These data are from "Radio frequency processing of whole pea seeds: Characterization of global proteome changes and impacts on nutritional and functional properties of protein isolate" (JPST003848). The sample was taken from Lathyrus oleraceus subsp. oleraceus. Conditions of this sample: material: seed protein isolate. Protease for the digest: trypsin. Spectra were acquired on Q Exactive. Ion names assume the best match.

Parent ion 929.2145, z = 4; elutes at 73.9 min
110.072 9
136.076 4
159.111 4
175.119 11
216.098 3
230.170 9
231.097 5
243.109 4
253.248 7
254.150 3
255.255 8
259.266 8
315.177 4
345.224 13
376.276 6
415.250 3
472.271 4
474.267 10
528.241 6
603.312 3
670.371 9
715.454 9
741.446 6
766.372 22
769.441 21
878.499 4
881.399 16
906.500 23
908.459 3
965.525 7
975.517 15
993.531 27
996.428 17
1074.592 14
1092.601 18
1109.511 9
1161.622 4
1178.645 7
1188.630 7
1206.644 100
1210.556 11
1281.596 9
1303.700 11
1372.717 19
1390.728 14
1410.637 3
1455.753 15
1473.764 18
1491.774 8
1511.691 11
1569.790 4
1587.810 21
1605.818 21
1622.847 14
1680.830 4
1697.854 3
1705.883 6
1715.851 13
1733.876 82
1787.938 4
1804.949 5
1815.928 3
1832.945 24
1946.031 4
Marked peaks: y1 = 175.12; y3 = 345.22; y4 = 474.27; y5 = 603.31; y6 = 766.37; y7 = 881.40; y8 = 996.43; y9 = 1109.51; y10 = 1210.56; y11 = 1281.60; y12 = 1410.64; y13 = 1511.69; b2 = 415.25; b3 = 472.27; b5 = 670.37; b6 = 769.44; b7 = 906.50; b8 = 993.53; b9 = 1092.60; b10 = 1206.64; b11 = 1303.70; b12 = 1390.73; b13 = 1491.77; b14 = 1605.82; b15 = 1733.88; b16 = 1832.95; b17 = 1946.03; b8-H2O = 975.52; b9-H2O = 1074.59; b10-H2O = 1188.63; b12-H2O = 1372.72; b13-H2O = 1473.76; b14-H2O = 1587.81; b16-NH3 = 1815.93; b16-NH3(2+) = 908.46; a6 = 741.45; a7 = 878.50; a10 = 1178.65; a15 = 1705.88; a16 = 1804.95; int. TN = 216.10; int. TE = 231.10; int. NQ = 243.11; int. PSTNQ = 528.24; imm. H = 110.07; imm. Y = 136.08; cleaved tag = 230.17
ID: [+229.1629]-ANGPTVHSVNPSTNQVIASVTEATLDDYEEGLR - 0.99
Molecular formula: C155[13C]4H254N43[15N]O58; Theoretical neutral mass: 3712.8383 Da; Backbone bonds with an ion: 27 of 32; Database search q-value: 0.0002; Neutral mass: 3712.829 Da; Order not shown by the fragments: A1-N2, P4-T5, A18-V20, G31-L32